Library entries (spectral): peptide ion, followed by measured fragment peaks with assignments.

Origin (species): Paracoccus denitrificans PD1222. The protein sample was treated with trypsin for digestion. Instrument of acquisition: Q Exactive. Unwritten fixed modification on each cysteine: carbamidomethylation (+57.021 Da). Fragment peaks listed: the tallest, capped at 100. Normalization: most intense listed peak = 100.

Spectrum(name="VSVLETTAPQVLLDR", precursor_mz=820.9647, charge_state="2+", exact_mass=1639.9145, masses=[840.494, 1113.627, 268.166, 1242.671, 844.432, 1012.580, 911.535, 286.177, 175.119, 1355.756, 243.134, 187.108, 989.507, 429.235, 411.224, 1224.663, 213.160, 300.191, 516.315, 342.203, 403.230, 399.262, 371.266, 666.346, 185.165, 169.097, 159.113, 1030.531, 290.146, 495.258, 329.193, 876.426, 547.301, 215.139, 326.171, 849.445, 282.181, 298.140, 616.318, 1102.585, 1008.476, 1158.586, 494.264, 422.721, 528.302, 512.271, 420.749, 344.184, 397.210, 747.385, 783.422, 595.309, 498.255, 694.379, 510.296, 765.417, 943.498, 369.215, 669.374, 684.365, 577.303, 676.347, 566.785, 615.388, 480.247, 141.102, 1337.726, 913.529, 1231.627, 593.330, 611.335, 241.155, 743.443, 385.171, 890.435, 312.165, 223.144, 504.743, 1077.600, 551.799, 739.377, 823.467, 736.363, 256.129, 1229.635, 777.355, 325.188, 240.171, 422.239, 258.109, 438.272, 602.306, 226.119, 854.406, 1238.605, 482.296, 481.257, 155.082, 425.238, 1095.605], heights=[100, 54, 52, 46, 39, 38, 37, 27, 24, 20, 17, 17, 10, 10, 9, 9, 9, 8, 8, 7, 7, 7, 7, 6, 6, 6, 6, 6, 6, 6, 6, 5, 5, 5, 5, 5, 5, 5, 5, 5, 4, 4, 4, 4, 3, 3, 3, 3, 3, 3, 3, 3, 3, 3, 3, 3, 3, 3, 3, 3, 3, 3, 3, 3, 3, 3, 3, 3, 3, 3, 3, 3, 3, 2, 2, 2, 2, 2, 2, 2, 2, 2, 2, 2, 2, 2, 2, 2, 2, 2, 2, 2, 2, 2, 2, 2, 2, 2, 2, 2], ann=["y7", "y10", "b3-18", "y11", "", "y9", "y8", "b3", "y1", "y12", "internal-LE", "b2", "", "internal-SVLE", "", "y11-18", "internal-VL", "internal-SVL", "y4", "internal-VLE", "y3", "b4", "a4", "", "internal-VL-28", "b2-18", "a2", "", "y2", "", "", "", "", "internal-LE-28", "internal-LET-18", "", "internal-SVL-18", "", "", "", "", "", "", "", "b5", "", "y7^2", "internal-LET", "", "", "b8-18", "", "", "", "b5-18", "", "", "", "y12-18^2", "", "", "", "", "y5", "", "", "", "", "", "", "b6-18", "", "y6", "", "", "", "", "", "", "", "", "y7-17", "", "", "", "", "internal-PQV", "", "", "", "internal-PQVL", "", "internal-PQ", "", "", "", "", "", "", ""])
Certainty: near certain

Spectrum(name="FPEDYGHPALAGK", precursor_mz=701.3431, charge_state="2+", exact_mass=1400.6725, masses=[556.346, 627.810, 120.081, 275.172, 204.135, 217.134, 129.103, 272.135, 342.129, 1157.559, 1132.597, 1028.514, 245.128, 227.103, 750.428, 699.278, 147.113, 913.489, 846.342, 199.108, 388.255, 186.124, 489.197, 818.346, 1048.461, 130.086, 693.411, 175.120, 185.165, 693.851, 169.097, 1139.536, 624.268, 459.293, 1127.514, 374.172, 353.219, 110.072, 507.719, 1199.566, 515.260, 213.160, 201.123, 255.109, 526.244, 1198.561, 112.087, 477.199, 1051.474, 354.213, 579.784, 671.278, 102.056, 954.432, 1255.596, 136.076, 505.194, 579.282, 1229.615, 1014.429, 474.303, 980.448, 584.211, 538.335, 514.762, 930.424, 564.260, 1254.597, 434.184, 282.182, 681.268, 828.323, 698.454, 133.043, 603.291, 898.424, 684.445, 754.356, 602.226, 865.394, 229.120, 867.369, 938.477, 434.693, 801.448, 157.109, 204.116, 609.797, 490.726], heights=[100, 87, 62, 59, 58, 52, 44, 41, 41, 38, 38, 37, 36, 34, 32, 28, 27, 25, 24, 24, 20, 20, 19, 18, 18, 17, 17, 16, 15, 13, 11, 11, 11, 10, 10, 9, 9, 9, 9, 8, 8, 8, 8, 5, 5, 5, 5, 5, 5, 5, 5, 4, 4, 4, 4, 4, 4, 4, 4, 4, 4, 4, 4, 4, 4, 4, 3, 3, 3, 3, 3, 3, 3, 3, 3, 3, 3, 3, 3, 3, 3, 3, 3, 3, 3, 3, 3, 3, 3], ann=["y6", "y12^2", "imm. F", "y3", "y2", "a2", "y1-18", "", "internal-PED", "y11", "", "y10", "b2", "internal-PE", "y8", "internal-PEDYGH", "y1", "y9", "b7", "internal-PE-28", "y4", "y2-18", "b4", "a7", "", "y1-17", "y7", "", "", "", "internal-PA", "", "", "y5", "b10", "b3", "internal-PALA", "imm. H", "b9^2", "", "", "", "", "", "", "b11", "", "", "", "", "y11^2 M+1", "", "imm. E", "", "", "imm. Y", "internal-PEDY", "y11^2", "", "b9", "", "", "", "", "y10^2", "", "b10^2", "", "", "internal-PAL", "", "", "", "", "", "", "", "", "", "", "", "", "", "", "", "", "", "", ""])
Certainty: near certain

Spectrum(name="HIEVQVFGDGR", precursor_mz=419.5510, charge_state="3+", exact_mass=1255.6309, masses=[120.081, 232.141, 551.258, 404.189, 453.228, 175.119, 322.188, 479.262, 607.320, 251.150, 110.072, 101.072, 380.193, 496.288, 362.183, 223.156, 582.272, 564.260, 650.326, 130.074, 158.092, 102.056, 104.053, 425.156, 706.390, 129.066, 305.161, 112.087, 347.167, 276.133, 279.072, 215.114, 479.171, 447.167, 158.069, 183.113, 505.173, 301.084, 396.646, 129.102, 143.118, 288.202, 450.660, 451.267, 130.086, 116.071, 375.234, 130.050, 387.163, 488.173, 404.488, 304.165, 115.087, 113.071, 167.082, 190.098, 416.148, 219.149, 438.164, 149.024, 233.567, 178.134, 496.164, 470.165, 251.122, 579.323, 177.102, 462.267, 383.156, 217.133, 428.068, 555.693, 459.664, 678.391, 320.122, 443.044, 140.058, 205.097, 382.998, 114.043, 689.362, 533.677, 133.044, 175.108, 453.164, 486.065, 577.125, 578.209, 171.113, 501.183, 263.139, 309.594, 228.135, 87.080, 226.137, 427.023, 173.092, 110.079, 368.479, 306.091], heights=[100, 67, 48, 42, 39, 36, 34, 29, 26, 25, 22, 22, 21, 19, 17, 17, 16, 16, 15, 14, 13, 12, 11, 8, 8, 8, 7, 7, 7, 6, 6, 6, 6, 5, 5, 5, 5, 5, 5, 4, 4, 4, 4, 4, 4, 4, 4, 4, 3, 3, 3, 3, 3, 3, 3, 3, 3, 3, 3, 3, 3, 3, 3, 3, 3, 3, 3, 3, 3, 3, 3, 2, 2, 2, 2, 2, 2, 2, 2, 2, 2, 2, 2, 2, 1, 1, 1, 1, 1, 1, 1, 1, 1, 1, 1, 1, 1, 1, 1, 1], ann=["imm. F", "y2", "y5", "y4", "", "y1", "", "b4", "b5", "b2", "imm. H", "imm. Q", "b3", "", "b3-18", "a2", "", "", "y6", "", "y1-17", "imm. E", "", "", "b6", "", "", "imm. R-17", "y3", "y5^2", "", "y2-17", "", "", "", "", "", "", "", "", "", "", "", "a4", "", "", "", "", "y4-17", "", "", "b5^2", "", "", "", "", "", "", "", "", "", "", "", "", "", "a5", "internal-FG-28", "", "", "", "", "", "", "a6", "internal-FGD", "", "", "internal-FG", "", "", "b6-17", "", "", "", "", "", "", "", "", "", "", "", "internal-VQ", "", "", "", "", "", "", ""])
Certainty: near certain